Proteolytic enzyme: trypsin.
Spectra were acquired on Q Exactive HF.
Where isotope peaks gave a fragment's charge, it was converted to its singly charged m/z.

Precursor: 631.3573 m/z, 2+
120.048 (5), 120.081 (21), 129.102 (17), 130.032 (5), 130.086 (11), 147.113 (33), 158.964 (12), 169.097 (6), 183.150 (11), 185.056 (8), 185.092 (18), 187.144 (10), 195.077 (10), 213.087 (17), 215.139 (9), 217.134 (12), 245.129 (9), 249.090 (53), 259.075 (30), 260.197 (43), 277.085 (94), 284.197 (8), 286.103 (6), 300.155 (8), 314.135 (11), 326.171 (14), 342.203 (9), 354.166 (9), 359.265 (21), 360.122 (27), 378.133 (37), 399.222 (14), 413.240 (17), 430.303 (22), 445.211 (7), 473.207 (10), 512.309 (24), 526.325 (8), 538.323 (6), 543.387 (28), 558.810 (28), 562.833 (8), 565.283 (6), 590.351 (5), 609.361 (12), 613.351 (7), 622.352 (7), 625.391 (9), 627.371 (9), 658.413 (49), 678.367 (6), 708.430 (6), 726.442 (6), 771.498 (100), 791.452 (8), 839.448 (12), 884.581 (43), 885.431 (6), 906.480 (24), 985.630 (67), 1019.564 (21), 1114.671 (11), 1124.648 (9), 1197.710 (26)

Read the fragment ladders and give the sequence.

The neutral mass of the precursor (m/z 631.3573, 2+) is 1260.700 Da.

y-ion ladder, read starting at the C-terminus, from H2O plus a proton (19.018):
y1 147.113: +128.095 = K
y2 260.197: +113.084 = L/I
y3 359.265: +99.068 = V
y4 430.303: +71.038 = A
y5 543.387: +113.084 = L/I
y6 658.413: +115.026 = D
y7 771.498: +113.085 = L/I
y8 884.581: +113.083 = L/I
y9 985.630: +101.049 = T
y10 1114.671: +129.041 = E
Delta (MH+ - last y): 147.04 = M(+15.99)

The b series goes from the N-terminus, and its starting value is a proton (1.007):
b2 277.085: +276.078 = a gap that fits E + M(+15.99) (order open)
b3 378.133: +101.048 = T

The match is M(ox)ETIIDLAVLK (calculated mass 1260.700 Da). The mass differences alone cannot distinguish L from I.

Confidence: confident
Assigned peaks: 147.113 [y1] | 260.197 [y2] | 359.265 [y3] | 430.303 [y4] | 543.387 [y5] | 658.413 [y6] | 771.498 [y7] | 884.581 [y8] | 985.630 [y9] | 1114.671 [y10] | 277.085 [b2] | 378.133 [b3] | 129.102 [y1-18] | 130.086 [y1-17] | 213.087 [b2-64] | 259.075 [b2-18] | 314.135 [b3-64] | 360.122 [b3-18] | 473.207 [b4-18] | 839.448 [b8-64] | 885.431 [b8-18] | 120.048 [a1] | 249.090 [a2] | 622.352 [precursor-18^2] | 187.144 [internal TI-28] | 215.139 [internal TI] | 284.197 [internal LAV] | 300.155 [internal DLA] | 342.203 [internal IID] | 399.222 [internal DLAV] | 413.240 [internal IDLA]